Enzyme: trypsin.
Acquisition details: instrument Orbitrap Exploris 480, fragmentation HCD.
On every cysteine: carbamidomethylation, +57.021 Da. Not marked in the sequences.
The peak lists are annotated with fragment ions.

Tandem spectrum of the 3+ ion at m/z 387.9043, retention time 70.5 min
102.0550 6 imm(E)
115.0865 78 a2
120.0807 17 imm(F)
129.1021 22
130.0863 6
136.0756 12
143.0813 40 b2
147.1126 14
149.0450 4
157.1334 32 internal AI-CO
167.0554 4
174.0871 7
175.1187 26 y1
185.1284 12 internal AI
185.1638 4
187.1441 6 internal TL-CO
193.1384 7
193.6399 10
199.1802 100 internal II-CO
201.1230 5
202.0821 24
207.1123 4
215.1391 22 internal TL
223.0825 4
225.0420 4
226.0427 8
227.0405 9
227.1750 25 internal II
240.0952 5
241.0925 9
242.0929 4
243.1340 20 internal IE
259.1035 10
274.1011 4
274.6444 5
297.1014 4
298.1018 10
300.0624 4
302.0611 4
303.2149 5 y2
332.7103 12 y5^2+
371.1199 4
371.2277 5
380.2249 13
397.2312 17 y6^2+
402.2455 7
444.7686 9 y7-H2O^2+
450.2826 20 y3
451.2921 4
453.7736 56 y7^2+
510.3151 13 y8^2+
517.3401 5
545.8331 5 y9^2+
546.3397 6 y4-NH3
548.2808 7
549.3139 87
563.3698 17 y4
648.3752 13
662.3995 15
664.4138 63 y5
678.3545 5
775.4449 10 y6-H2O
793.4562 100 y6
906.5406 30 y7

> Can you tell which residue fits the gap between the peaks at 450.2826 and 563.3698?
Observed 113.0872, residue mass 113.0841, matched to leucine or isoleucine (L/I).

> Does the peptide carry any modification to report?
No reportable modification.

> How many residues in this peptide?
Length: 10 residues.

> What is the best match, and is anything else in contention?
AAIIETLFKR (confidence 99%)

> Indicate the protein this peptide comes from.
DNA topoisomerase (BT_2089, Q8A5Z7, Bacteroides thetaiotaomicron), residues 533 to 542; it is shared, with other genes numbering 16.

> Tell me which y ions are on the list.
y1, y2, y3, y4, y5, y6, y7, y8 and y9.

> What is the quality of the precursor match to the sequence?
With a calculated m/z of 387.9045, the error comes to -0.6 ppm.